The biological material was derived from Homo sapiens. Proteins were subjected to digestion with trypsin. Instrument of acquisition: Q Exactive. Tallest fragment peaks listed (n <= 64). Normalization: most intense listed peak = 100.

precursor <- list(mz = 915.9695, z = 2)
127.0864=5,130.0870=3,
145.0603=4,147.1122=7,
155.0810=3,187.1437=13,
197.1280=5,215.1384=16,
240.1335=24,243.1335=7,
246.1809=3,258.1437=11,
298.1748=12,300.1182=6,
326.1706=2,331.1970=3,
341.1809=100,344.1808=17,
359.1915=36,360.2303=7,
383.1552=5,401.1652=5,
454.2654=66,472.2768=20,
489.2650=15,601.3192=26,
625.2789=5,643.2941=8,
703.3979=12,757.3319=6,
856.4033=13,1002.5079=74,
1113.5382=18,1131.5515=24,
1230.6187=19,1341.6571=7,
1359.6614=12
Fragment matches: 147.1122 [y1 +K]; 246.1809 [y2 +V]; 489.2650 [y4 +EN]; 703.3979 [y6 +TI]; 1002.5079 [y9 +PSD]; 1131.5515 [y10 +E]; 1230.6187 [y11 +V]; 1359.6614 [y12 +E]; 145.0603 [b1 +[+43.0058]-T]; 258.1437 [b2 +I]; 359.1915 [b3 +T]; 472.2768 [b4 +L]; 601.3192 [b5 +E]; 130.0870 [y1-NH3]; 1113.5382 [y10-H2O]; 1341.6571 [y12-H2O]; 240.1335 [b2-H2O]; 341.1809 [b3-H2O]; 454.2654 [b4-H2O]; 331.1970 [a3]; 187.1437 [IT-CO internal]; 197.1280 [IT-H2O internal]; 215.1384 [IT internal]; 243.1335 [LE internal]; 300.1182 [PSD internal]; 326.1706 [VEP internal]; 344.1808 [TLE internal]; 401.1652 [PSDT internal]; 643.2941 [PSDTIE internal]
Match: [+43.0058]-TITLEVEPSDTIENVK
Reliability: probable, 90%
Mods: carbamylation on the N-terminus
Mass error: -0.8 ppm
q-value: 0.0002
Residues the ladder does not order: P8-D10, T11-I12, E13-N14